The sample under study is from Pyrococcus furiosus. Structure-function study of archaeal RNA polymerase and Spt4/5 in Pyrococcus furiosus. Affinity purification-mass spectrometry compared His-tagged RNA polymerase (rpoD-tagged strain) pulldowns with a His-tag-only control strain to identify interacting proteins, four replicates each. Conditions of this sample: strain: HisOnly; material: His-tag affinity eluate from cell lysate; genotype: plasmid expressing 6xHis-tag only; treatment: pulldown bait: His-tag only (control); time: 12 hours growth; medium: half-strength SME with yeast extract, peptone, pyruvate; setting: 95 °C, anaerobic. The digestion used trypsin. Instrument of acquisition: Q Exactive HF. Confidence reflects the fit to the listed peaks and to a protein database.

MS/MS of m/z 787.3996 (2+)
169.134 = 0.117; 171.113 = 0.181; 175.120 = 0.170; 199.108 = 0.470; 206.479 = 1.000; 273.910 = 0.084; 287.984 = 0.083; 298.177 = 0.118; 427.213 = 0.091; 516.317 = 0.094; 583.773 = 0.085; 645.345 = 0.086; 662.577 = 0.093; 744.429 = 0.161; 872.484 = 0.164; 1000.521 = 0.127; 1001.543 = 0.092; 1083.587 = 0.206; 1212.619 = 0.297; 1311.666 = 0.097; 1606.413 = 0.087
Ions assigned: a2 171.113 | y1 175.120 | b2 199.108 | b3 298.177 | b4 427.213 | y4 516.317 | y5 645.345 | y6 744.429 | y7 872.484 | y9-CH4SO 1083.587 | y10-CH4SO 1212.619
Peptide call: TPVEM(+15.99)QQVELVER
Estimated probability: 0.99
Modifications: oxidation on M5 | Theoretical neutral mass: 1572.7818 Da | Share of listed intensity explained: 52% | Protein match: S-adenosylmethionine synthase (mat, Q8TZW1) | Protein positions: 13-25